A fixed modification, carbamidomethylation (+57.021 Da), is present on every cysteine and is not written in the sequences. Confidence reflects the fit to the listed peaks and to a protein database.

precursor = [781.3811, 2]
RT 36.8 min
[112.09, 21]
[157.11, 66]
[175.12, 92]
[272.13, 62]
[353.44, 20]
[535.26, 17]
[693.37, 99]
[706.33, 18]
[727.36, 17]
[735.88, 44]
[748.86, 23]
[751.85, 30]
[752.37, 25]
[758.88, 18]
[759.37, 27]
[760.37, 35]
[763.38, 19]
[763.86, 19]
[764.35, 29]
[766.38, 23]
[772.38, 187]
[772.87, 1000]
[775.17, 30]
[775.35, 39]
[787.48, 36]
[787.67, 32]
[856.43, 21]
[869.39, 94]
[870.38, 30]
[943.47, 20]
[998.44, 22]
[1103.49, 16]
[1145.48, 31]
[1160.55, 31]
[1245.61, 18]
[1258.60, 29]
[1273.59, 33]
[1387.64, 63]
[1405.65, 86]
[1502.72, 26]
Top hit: RFIFEYSCGINR, almost certain
Mods: only the fixed ones
Chemical formula: C70H104N20O19S
Calculated monoisotopic mass: 1560.7507 Da
Precursor mass error: -2.0 ppm
Matched intensity: 78%
Bond coverage: 10 of 11
Identified fragments: y1 175.12 | y6 706.33 | y7 869.39 | y8 998.44 | y9 1145.48 | y10 1258.60 | y11 1405.65 | b5 693.37 | b6 856.43 | b7 943.47 | b8 1103.49 | b10 1273.59 | b11 1387.64 | y1-H2O 157.11 | y2-NH3 272.13 | a10 1245.61 | prec-H2O^2 772.38 | prec-NH3^2 772.87 | imm(R-NH3) 112.09

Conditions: Sample conditions: run type: standard. Fragmentation: HCD. Origin: chemical peptide synthesis.